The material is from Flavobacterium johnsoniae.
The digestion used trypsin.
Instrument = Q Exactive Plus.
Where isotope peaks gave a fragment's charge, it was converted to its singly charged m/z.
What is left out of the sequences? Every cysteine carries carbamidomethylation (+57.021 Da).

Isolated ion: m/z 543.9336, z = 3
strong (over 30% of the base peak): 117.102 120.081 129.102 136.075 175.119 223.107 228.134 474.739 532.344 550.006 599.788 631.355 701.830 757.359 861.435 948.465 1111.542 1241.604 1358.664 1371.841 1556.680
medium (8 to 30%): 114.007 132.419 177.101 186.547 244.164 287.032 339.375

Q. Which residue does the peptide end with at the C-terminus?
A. Residue: arginine (R).

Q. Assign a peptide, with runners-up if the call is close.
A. VQGFSYSTEAEKQR (0.99)

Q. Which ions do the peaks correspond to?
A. 175.119 y1, 631.355 y5, 861.435 y7, 948.465 y8, 474.739 y8²⁺, 1111.542 y9, 599.788 y10²⁺, 701.830 y12²⁺, 228.134 b2, 757.359 y13-NH3²⁺, 120.081 imm(F), 136.075 imm(Y)

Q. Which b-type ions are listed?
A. b2.

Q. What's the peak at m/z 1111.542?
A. m/z 1111.542 is due to y9, that is, the last 9 residues (YSTEAEKQR), charge 1+.

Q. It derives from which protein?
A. Transglutaminase-like superfamily protein (SAMN05444388_105216, A0A1M5P328), residues 85 to 98.

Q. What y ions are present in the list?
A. y1, y5, y7, y8, y9, y10 and y12.